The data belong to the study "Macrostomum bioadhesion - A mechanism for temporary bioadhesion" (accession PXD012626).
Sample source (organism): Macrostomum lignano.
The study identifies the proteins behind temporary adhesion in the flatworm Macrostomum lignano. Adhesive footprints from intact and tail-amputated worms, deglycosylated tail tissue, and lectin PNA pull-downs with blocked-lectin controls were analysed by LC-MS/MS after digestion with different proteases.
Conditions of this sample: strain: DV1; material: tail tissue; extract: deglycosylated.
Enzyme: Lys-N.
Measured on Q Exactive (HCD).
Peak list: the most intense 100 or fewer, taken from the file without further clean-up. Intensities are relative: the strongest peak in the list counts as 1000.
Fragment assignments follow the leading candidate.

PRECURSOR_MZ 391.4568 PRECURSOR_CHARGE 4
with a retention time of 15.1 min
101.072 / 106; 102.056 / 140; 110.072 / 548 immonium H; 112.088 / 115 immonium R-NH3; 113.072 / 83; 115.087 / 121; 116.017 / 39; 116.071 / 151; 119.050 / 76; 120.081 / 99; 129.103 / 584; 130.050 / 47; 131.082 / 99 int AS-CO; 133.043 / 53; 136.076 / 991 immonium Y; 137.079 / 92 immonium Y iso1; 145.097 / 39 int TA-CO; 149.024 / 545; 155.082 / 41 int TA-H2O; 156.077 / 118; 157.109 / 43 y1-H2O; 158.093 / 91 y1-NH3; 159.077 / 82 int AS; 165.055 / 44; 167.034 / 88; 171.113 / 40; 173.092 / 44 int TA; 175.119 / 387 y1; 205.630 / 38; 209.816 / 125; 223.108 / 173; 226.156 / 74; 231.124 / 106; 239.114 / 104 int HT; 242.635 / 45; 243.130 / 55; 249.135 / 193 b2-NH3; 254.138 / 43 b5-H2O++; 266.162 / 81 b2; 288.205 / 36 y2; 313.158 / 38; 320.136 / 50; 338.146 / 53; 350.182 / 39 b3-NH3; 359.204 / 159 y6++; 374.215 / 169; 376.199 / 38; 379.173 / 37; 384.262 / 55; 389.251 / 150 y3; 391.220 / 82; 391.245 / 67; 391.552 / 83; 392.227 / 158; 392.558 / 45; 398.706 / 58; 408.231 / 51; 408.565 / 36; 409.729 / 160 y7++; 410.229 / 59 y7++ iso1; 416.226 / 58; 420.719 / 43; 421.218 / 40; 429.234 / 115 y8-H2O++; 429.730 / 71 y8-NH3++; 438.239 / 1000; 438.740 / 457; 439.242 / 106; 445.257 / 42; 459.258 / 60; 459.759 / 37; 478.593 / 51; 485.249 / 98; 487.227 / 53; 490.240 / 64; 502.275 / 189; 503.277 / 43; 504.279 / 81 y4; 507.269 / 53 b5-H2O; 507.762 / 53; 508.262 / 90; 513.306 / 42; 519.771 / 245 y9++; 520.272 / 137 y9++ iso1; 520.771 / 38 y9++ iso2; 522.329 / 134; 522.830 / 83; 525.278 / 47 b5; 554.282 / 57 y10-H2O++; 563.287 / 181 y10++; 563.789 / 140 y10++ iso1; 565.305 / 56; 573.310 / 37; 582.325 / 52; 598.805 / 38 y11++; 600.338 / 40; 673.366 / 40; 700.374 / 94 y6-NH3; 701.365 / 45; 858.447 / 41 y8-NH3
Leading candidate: KHTASYGTGRDTLR (firm)
Modified residues: none; Theoretical neutral mass: 1561.7961 Da; Precursor mass error: +1.3 ppm; Intensity explained: 41%; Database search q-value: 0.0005